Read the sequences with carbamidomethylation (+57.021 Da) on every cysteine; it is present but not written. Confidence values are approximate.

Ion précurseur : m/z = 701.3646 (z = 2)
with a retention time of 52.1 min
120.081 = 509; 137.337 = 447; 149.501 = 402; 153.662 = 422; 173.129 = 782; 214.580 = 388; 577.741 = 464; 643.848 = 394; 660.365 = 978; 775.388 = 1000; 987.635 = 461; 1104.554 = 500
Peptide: SLPSELDSSITPR
Conf.: high, 90%
Monoisotopic mass: 1400.7147 Da
Mass error: -0.1 ppm
Intensity explained: 48%
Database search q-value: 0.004
From protein: Eukaryotic translation initiation factor 3 subunit C (nip1, Q4W9S8)
Location: 454-466
Precursor neutral mass: 1400.715 Da
Peak identities:
775.39: y7
660.37: y6
173.13: a2
1104.55: y10

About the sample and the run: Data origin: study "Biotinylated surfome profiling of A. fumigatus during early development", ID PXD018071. The biological source of the sample is Aspergillus fumigatus CEA10. Sample conditions: strain: CEA10; extract: SDS buffer extract. Proteolytic enzyme: trypsin. The experiment used Q Exactive HF as its mass spectrometer.